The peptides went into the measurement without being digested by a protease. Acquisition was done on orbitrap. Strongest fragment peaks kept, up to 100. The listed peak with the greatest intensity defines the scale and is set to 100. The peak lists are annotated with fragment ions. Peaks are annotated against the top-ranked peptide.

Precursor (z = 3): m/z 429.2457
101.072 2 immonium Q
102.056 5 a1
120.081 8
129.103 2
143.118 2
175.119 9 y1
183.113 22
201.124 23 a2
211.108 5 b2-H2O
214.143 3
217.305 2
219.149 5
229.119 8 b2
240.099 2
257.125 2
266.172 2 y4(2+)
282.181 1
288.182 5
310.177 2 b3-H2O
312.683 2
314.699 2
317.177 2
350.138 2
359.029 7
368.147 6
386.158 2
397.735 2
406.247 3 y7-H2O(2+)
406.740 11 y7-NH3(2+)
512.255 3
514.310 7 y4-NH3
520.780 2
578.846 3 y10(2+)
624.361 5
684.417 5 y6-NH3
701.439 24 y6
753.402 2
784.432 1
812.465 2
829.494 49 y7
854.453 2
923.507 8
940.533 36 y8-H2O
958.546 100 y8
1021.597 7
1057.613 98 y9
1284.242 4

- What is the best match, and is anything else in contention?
  EVVEQGITRVR (prob. 99%)

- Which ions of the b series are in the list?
  b2.

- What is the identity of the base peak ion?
  The signal at m/z 958.546 is annotated y8: the last 8 residues (EQGITRVR), charge 1+.

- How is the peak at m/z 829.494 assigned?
  Ion y7 is the peak at m/z 829.494: the last 7 residues (QGITRVR), charge 1+.